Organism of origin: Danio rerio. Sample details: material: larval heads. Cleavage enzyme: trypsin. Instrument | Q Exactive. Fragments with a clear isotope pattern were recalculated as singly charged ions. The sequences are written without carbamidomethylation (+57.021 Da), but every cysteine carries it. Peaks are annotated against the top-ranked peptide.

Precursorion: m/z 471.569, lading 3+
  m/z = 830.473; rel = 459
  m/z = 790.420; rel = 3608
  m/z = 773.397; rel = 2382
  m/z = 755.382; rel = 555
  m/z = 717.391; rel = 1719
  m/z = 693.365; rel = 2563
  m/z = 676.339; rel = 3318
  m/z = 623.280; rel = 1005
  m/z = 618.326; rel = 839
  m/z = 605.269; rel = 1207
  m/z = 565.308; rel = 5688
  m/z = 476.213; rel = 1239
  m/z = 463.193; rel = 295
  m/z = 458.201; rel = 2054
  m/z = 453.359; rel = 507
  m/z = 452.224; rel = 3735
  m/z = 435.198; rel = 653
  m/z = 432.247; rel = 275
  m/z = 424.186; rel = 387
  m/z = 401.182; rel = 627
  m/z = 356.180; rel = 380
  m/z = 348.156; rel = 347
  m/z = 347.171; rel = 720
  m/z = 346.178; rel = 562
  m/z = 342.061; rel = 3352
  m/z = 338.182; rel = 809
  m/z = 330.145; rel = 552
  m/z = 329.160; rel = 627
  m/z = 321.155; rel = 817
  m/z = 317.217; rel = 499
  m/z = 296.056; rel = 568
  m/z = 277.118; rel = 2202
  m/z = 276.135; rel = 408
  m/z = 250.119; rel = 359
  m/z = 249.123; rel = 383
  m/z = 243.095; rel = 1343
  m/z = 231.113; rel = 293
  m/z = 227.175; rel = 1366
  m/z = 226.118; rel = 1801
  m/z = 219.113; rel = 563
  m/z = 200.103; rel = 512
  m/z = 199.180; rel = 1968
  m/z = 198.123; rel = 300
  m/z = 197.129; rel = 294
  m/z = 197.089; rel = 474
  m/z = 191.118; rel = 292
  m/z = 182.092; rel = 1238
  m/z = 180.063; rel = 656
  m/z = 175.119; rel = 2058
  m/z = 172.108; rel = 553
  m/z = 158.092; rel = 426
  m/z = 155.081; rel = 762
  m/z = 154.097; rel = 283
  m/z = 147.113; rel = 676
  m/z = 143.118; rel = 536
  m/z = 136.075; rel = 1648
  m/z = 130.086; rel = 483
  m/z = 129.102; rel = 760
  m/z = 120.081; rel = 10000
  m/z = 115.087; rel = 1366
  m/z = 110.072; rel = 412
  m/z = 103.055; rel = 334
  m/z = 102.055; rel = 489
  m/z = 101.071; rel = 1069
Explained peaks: y1 175.119, y2 338.182, y3 452.224, y4 565.308, y5 693.365, y6 790.420, y8^3 356.180, b2 200.103, b3 347.171, b4 476.213, b5 623.280, y1-NH3 158.092, y2-NH3 321.155, y3-NH3 435.198, y5-NH3 676.339, y6-NH3 773.397, b2-H2O 182.092, b3-H2O 329.160, b3-NH3 330.145, b4-H2O 458.201, b5-H2O 605.269, a1 101.071, a2 172.108, internal AF-CO 191.118, internal PQ-CO 198.123, internal AF 219.113, internal PQ 226.118, internal FE-CO 249.123, internal FE 277.118, internal AFE 348.156, internal FEF 424.186, immonium E 102.055, immonium F 120.081, immonium Y 136.075
Call: QAFEFPQINYR (prob. 99%)
Modifications: none | Chemical formula: C66H93N17O18 | Share of listed intensity explained: 71%